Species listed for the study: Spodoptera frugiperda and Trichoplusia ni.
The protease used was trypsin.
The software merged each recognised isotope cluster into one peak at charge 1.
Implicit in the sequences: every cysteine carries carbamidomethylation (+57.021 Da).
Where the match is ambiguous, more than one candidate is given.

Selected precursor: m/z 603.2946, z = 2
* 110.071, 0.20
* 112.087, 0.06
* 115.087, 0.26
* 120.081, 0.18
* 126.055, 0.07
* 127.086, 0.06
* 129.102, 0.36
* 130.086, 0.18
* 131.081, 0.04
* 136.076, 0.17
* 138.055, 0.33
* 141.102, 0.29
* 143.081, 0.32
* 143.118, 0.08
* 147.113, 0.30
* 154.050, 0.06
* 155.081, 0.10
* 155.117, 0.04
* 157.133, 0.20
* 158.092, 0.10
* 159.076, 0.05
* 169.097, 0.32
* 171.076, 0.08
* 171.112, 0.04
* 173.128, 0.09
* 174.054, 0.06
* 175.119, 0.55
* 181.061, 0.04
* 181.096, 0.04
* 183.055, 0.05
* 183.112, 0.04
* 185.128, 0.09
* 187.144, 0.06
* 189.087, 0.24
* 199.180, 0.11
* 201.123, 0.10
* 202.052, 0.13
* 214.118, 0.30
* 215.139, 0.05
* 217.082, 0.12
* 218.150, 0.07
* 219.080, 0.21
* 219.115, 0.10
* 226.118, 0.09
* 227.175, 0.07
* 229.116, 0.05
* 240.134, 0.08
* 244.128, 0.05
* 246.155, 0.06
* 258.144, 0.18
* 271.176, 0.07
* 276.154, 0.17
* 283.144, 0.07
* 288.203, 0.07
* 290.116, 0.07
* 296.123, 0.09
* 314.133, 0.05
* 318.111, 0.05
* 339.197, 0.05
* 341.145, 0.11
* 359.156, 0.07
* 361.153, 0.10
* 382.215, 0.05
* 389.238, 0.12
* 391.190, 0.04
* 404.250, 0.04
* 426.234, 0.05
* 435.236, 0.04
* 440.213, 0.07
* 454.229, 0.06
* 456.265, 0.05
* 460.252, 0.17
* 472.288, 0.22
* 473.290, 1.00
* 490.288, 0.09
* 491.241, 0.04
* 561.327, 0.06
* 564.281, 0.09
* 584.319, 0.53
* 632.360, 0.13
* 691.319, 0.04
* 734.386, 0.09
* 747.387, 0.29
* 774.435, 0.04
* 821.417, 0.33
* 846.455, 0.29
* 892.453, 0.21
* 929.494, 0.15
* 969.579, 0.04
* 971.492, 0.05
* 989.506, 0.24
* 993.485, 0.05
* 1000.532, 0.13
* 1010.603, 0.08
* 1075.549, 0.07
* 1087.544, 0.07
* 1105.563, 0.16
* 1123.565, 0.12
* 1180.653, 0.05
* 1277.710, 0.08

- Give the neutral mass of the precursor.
  1204.575 Da = 2 × (m/z − 1.00728).

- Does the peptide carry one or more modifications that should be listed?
  Negative.

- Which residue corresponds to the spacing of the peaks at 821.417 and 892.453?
  The residue mass of alanine (A) is 71.037, which matches the gap of 71.036.

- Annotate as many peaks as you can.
  147.113 → y1 +K
218.150 → y2 +A
404.250 → y4 +SV
564.281 → y5 +C
734.386 → y7 +GL
821.417 → y8 +S
892.453 → y9 +A
989.506 → y10 +P
217.082 → b2 +SE
314.133 → b3 +P
129.102 → y1-18
130.086 → y1-17
201.123 → y2-17
971.492 → y10-18
296.123 → b3-18
189.087 → a2

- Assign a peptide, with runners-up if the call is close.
  SEPASGLCSVAK (high)